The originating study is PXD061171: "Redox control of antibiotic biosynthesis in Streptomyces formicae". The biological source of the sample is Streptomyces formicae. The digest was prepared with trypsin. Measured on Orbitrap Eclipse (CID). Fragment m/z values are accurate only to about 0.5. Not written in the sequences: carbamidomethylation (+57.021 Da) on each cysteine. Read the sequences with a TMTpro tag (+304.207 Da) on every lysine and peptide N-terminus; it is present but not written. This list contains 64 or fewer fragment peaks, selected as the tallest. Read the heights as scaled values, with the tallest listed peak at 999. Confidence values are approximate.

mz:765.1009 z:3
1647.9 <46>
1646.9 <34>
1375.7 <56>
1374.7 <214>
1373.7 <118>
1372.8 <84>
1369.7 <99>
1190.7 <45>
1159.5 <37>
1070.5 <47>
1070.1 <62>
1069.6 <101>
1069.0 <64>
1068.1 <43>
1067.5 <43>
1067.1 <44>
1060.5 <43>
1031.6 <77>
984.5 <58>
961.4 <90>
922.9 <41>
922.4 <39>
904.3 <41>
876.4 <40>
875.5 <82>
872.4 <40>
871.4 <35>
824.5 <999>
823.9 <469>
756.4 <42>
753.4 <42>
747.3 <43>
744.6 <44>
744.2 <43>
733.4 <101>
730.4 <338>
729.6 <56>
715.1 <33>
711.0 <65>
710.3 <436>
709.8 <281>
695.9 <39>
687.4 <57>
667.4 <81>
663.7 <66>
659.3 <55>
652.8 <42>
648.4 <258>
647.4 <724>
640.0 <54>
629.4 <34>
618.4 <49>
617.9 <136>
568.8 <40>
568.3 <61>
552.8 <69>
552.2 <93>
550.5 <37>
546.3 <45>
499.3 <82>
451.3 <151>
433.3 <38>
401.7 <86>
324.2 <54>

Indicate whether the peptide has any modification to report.
No, none.

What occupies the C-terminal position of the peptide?
Lysine (K)

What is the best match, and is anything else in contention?
IRIDGEDVTDIDPVK, near certain

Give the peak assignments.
{"y3(2+)": 324.2, "b4(2+)": 401.7, "y1-18": 433.3, "y1": 451.3, "y2": 550.5, "b7(2+)": 552.2, "y3-18": 629.4, "y3": 647.4, "y3 isotope": 648.4, "a3": 659.3, "b3": 687.4, "b10(2+)": 710.3, "b12(2+)": 823.9, "b13(2+)": 872.4, "y5": 875.5, "y5 isotope": 876.4, "y8": 1190.7, "b12": 1646.9}